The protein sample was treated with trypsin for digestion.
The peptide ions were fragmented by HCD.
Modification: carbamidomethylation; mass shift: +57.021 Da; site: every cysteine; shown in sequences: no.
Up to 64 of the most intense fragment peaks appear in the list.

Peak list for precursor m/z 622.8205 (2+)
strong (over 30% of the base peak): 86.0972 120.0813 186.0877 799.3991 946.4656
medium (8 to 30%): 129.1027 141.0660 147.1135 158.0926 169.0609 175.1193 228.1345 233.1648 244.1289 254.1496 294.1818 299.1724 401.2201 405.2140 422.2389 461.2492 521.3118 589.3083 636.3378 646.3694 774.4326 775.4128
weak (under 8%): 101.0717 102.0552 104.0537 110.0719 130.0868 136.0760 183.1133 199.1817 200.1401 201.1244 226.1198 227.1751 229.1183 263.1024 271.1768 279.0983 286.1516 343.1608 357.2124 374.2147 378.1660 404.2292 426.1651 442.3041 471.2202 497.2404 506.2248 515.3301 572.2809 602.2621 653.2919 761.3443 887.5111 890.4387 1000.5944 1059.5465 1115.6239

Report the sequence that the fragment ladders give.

The precursor m/z of 622.8205 at charge 2+ translates to a neutral mass of 1243.626 Da.

y ladder as read from the C-terminus, with water plus a proton (19.018) as the base:
y1 147.1135: +128.0957 = K
y2 294.1818: +147.0683 = F
y3 422.2389: +128.0571 = Q
y4 521.3118: +99.0729 = V
y5 636.3378: +115.0260 = D
y6 799.3991: +163.0613 = Y
y7 946.4656: +147.0665 = F
y8 1059.5465: +113.0809 = L/I
Last y -> MH+ (whole peptide): 185.09 = a gap, perhaps A + N, or G + Q

Start at 1.007 (a proton) and follow the b series from the N-terminus:
b2 186.0877: +185.0804 = a gap, perhaps A + N, or G + Q
b3 299.1724: +113.0847 = L/I

So far the sequence reads <gap 185.0804>LFYDVQFK, with masses in place of the unread parts. Leu and Ile weigh the same, so both are written L.

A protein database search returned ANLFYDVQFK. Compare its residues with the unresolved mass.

Gap 185.0804 -> AN (185.080)
Its calculated mass is 1243.624 Da, and the precursor gives 1243.626.

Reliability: 0.99
Assigned peaks: 86.0972 (L/I immonium), 101.0717 (Q immonium), 120.0813 (F immonium), 129.1027 (y1-H2O), 130.0868 (y1-NH3), 136.0760 (Y immonium), 147.1135 (y1), 158.0926 (a2), 169.0609 (b2-NH3), 186.0877 (b2), 200.1401 (int. NL-CO), 228.1345 (int. NL), 271.1768 (a3), 279.0983 (int. YD), 294.1818 (y2), 299.1724 (b3), 343.1608 (int. DVQ), 378.1660 (int. YDV), 404.2292 (y3-H2O), 405.2140 (y3-NH3), 422.2389 (y3), 426.1651 (int. FYD), 506.2248 (int. YDVQ), 521.3118 (y4), 636.3378 (y5), 799.3991 (y6), 946.4656 (y7), 1059.5465 (y8)
Likely interfering peptide: KDLIQMLVQR/2 at m/z 622.37, with 175.1193 (y1), 244.1289 (b2), 357.2124 (b3), 515.3301 (y4), 646.3694 (y5), 774.4326 (y6), 887.5111 (y7), 1000.5944 (y8), 1115.6239 (y9)